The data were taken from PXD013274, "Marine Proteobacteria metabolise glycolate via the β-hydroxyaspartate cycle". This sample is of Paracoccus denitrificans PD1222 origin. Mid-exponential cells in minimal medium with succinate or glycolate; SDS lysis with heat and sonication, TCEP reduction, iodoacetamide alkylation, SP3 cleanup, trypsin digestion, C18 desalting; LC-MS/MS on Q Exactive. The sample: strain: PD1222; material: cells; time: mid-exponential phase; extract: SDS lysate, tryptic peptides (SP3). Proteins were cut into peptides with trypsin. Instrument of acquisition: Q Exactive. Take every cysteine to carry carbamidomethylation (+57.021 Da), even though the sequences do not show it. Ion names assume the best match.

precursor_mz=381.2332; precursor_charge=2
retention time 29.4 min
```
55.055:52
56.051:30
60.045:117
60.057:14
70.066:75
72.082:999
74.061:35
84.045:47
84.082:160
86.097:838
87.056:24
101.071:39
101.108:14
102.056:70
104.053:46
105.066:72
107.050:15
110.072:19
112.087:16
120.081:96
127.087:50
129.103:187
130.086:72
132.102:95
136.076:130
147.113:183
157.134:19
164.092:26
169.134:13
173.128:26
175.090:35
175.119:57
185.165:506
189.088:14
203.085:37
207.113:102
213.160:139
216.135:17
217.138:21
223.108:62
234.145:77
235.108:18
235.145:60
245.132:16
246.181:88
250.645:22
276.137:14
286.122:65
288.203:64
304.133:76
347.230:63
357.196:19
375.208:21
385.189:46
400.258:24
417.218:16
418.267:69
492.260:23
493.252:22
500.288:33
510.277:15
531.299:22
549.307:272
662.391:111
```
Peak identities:
| m/z | ion |
|---|---|
| 72.082 | immonium V |
| 74.061 | immonium T |
| 84.082 | immonium K-NH3 |
| 86.097 | immonium L/I |
| 101.108 | immonium K |
| 104.053 | immonium M |
| 129.103 | y1-H2O |
| 130.086 | y1-NH3 |
| 147.113 | y1 |
| 175.090 | internal MA-CO |
| 185.165 | a2 |
| 203.085 | internal MA |
| 213.160 | b2 |
| 217.138 | internal LM-CO |
| 245.132 | internal LM |
| 246.181 | y2 |
| 286.122 | internal MAT-H2O |
| 304.133 | internal MAT |
| 347.230 | y3 |
| 400.258 | y4-H2O |
| 417.218 | internal LMAT |
| 418.267 | y4 |
| 531.299 | y5-H2O |
| 549.307 | y5 |
| 662.391 | y6 |
Ranked matches:
* VLMATVK | confident, 99%
Calculated mass: 760.4517 Da; Precursor mass error: +0.2 ppm; Matched intensity: 70%; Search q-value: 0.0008; Stretches of unproven order: none